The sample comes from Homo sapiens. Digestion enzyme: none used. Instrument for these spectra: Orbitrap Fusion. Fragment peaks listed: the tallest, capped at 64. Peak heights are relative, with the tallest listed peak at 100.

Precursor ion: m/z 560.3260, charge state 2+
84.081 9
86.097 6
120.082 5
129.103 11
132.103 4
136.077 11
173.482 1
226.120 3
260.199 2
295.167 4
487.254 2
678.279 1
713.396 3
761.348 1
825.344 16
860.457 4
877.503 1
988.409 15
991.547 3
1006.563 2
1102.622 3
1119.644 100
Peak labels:
mz,ion
132.103,y1
260.199,y2
877.503,y7
991.547,y8
860.457,b7
226.120,b2-NH3
1119.644,precursor
84.081,imm K-NH3
86.097,imm L/I
120.082,imm F
Match: KNIELFDKL
ID confidence: fairly confident, 90%
Mods: none
Chemical formula: C52H86N12O15
Precursor mass error: +3.5 ppm
Share of listed intensity explained: 66%
Bonds covered: 4 of 8
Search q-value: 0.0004
Precursor neutral mass: 1118.637 Da
Residues whose order the peaks leave open: I3-D7